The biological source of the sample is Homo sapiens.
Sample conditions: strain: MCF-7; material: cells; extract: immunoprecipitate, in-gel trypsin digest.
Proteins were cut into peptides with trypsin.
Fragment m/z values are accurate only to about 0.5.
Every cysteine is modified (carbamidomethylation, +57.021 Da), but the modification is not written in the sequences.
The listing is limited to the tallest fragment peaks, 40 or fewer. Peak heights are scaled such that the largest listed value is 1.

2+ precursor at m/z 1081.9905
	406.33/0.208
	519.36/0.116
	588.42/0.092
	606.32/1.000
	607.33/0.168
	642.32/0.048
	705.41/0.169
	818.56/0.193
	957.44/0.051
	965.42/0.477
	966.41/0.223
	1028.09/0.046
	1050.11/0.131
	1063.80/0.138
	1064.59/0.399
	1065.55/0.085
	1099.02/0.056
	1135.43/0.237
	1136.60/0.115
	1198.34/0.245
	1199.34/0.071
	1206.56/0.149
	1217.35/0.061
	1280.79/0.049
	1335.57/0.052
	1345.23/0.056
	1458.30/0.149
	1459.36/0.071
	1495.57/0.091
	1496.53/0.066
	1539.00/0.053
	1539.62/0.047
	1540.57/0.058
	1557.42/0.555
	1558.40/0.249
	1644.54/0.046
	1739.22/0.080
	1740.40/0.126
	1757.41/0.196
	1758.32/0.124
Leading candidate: FEFDECEAAVM[Oxidation]LVSLGSSR
Conf.: 0.99
Formula: C92H143N23O33S2; Calculated mass: 2161.9660 Da; Matched intensity: 82%; Backbone bonds with an ion: 10 of 18; Order taken from the database: F1-E5, L15-R19
Marked peaks: 519.36 (y(5)); 606.32 (y(6)); 705.41 (y(7)); 818.56 (y(8)); 965.42 (y(9)); 1064.59 (y(10)); 1135.43 (y(11)); 1206.56 (y(12)); 1335.57 (y(13)); 1495.57 (y(14)); 957.44 (b(7)); 1028.09 (b(8)); 1198.34 (b(10)); 1345.23 (b(11)); 1458.30 (b(12)); 1557.42 (b(13)); 1644.54 (b(14)); 1539.62 (b(13)-H2O); 1540.57 (b(13)-NH3); 406.33 (y(4) or b(3)-H2O); 607.33 (y(6) 13C); 966.41 (y(9) 13C); 1065.55 (y(10) 13C); 1136.60 (y(11) 13C); 1199.34 (b(10) 13C); 1459.36 (b(12) 13C); 1496.53 (y(14) 13C); 1558.40 (b(13) 13C)